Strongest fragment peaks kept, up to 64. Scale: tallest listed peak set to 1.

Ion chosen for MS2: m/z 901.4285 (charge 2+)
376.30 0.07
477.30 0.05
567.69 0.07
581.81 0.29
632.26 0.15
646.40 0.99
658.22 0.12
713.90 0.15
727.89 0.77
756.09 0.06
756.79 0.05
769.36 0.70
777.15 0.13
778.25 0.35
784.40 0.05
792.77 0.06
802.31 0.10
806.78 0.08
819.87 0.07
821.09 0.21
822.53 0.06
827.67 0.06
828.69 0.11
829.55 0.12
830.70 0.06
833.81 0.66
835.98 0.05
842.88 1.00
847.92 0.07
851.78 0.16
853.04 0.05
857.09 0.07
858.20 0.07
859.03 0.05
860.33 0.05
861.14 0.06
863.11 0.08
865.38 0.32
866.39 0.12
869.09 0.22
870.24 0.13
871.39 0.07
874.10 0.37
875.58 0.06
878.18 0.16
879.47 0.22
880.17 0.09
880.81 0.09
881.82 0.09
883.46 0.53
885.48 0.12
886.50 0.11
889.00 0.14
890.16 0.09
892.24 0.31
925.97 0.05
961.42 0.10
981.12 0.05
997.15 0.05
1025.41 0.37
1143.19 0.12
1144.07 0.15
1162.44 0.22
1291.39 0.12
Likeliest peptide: [TMT6plex]-ELGEYGFHEYTEV (prob. 0.99)
PTMs: a TMT 6/10/11-plex tag on the N-terminus | Monoisotopic mass: 1800.8409 Da | Cleavages seen: 9 of 12 | Specificity: one end was not made by the enzyme | Order not fixed by the main ion series: E1-E4
Matched peaks:
ion	m/z
y6	777.15
y8	981.12
b4	658.22
b5	821.09
b6	878.18
b7	1025.41
b8	1162.44
b8(2+)	581.81
b9	1291.39
b9(2+)	646.40
b10(2+)	727.89
b11(2+)	778.25
b12(2+)	842.88
b6-H2O	860.33
parent-H2O(2+)	892.24

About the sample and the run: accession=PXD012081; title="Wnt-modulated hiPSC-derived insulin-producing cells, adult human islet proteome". The sample analysed here came from Homo sapiens. The sample: run type: fraction series; material: hiPSC-derived pancreatic endocrine cells and adult pancreatic islets (mixed in TMT pool); extract: basic pH reversed-phase peptide fraction. Proteins were digested with trypsin. The instrument in this experiment was Orbitrap Fusion; ions were fragmented by CID. Fragment masses are of low resolution, good to about 0.5 m/z.